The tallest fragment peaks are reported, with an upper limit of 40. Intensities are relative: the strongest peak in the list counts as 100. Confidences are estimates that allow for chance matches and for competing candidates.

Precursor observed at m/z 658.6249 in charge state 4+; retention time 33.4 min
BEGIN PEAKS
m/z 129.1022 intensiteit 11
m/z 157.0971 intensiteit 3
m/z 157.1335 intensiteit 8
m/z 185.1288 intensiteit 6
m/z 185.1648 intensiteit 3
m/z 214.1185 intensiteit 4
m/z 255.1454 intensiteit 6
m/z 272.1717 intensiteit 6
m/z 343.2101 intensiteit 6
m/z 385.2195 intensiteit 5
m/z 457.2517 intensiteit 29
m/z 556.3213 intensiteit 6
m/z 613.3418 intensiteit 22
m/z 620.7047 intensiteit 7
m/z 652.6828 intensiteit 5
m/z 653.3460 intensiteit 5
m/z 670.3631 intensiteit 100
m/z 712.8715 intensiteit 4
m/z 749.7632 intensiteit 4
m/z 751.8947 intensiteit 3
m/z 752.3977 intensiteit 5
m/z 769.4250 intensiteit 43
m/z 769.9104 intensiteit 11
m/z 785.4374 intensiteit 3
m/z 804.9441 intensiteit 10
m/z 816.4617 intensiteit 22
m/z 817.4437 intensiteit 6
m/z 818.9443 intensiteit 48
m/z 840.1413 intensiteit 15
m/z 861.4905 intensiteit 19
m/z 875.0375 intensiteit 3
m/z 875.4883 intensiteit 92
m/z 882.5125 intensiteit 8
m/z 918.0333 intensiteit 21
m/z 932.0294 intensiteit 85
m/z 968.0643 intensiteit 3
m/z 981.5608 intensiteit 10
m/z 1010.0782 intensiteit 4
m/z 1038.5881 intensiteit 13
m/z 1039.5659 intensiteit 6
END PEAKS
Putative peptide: LAAEFAERPPRGEIVLLVGGVNAPR, probability 99%
Theoretical neutral mass: 2630.4657 Da
Error: +1.8 ppm
Organism: Akkermansia muciniphila
Neutral mass: 2630.470 Da
Residues the ladder does not order: A3-E4, F5-E13, I14-V15, P24-R25
Ions assigned: 129.1022 int. VG-CO, 157.0971 int. VG, 157.1335 a2, 185.1288 b2, 214.1185 int. VN, 255.1454 y2-NH3, 272.1717 y2, 343.2101 y3, 385.2195 y8++, 457.2517 y4, 556.3213 y5, 613.3418 y6, 670.3631 y7, 712.8715 b13++, 749.7632 y21+++, 752.3977 y8-NH3, 769.4250 y8, 816.4617 y23+++, 818.9443 b15++, 840.1413 y24+++, 875.4883 b16++, 882.5125 y9, 932.0294 b17++, 981.5608 b18++, 1010.0782 b19++, 1038.5881 b20++

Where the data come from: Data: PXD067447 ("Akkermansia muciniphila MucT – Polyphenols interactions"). Sample species: Akkermansia muciniphila ATCC BAA-835. The sample: strain: MucT (ATCC BAA-835); material: cells; medium: basal medium; treatment: vehicle control; time: 21 h. The digesting enzyme was trypsin. Spectra from Orbitrap Exploris 480, fragmentation method HCD.